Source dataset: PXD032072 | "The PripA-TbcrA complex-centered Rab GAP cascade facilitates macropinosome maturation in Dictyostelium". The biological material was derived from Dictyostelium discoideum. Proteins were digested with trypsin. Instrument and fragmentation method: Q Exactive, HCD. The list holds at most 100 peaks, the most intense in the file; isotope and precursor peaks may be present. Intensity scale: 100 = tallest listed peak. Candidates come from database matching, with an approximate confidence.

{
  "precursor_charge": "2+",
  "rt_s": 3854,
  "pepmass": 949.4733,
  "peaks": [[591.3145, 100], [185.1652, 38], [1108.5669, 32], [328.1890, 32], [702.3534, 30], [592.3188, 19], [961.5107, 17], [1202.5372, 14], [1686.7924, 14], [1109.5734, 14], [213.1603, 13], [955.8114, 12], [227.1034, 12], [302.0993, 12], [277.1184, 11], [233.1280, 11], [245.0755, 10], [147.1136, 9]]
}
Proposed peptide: IVDEGEFFEIQPEFAK (confidence 0.90)
Mods: none | Molecular formula: C89H128N18O28 | Precursor mass error: +9.2 ppm | Backbone bonds with an ion: 6 of 15 | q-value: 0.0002 | Protein match: Propionyl-CoA carboxylase beta chain, mitochondrial (pccB, Q8T131) | Protein positions: 337-352 | Precursor neutral mass: 1896.932 Da | Stretches of unproven order: I1-V2, E4-F7, E9-Q11, P12-A15
What each peak is:
147.1136	y1
185.1652	a2
213.1603	b2
227.1034	internal PE
245.0755	internal DE
277.1184	internal EF
302.0993	internal DEG
328.1890	b3
591.3145	y5
592.3188	y5 isotope
702.3534	y6-NH3
961.5107	y8
1108.5669	y9
1109.5734	y9 isotope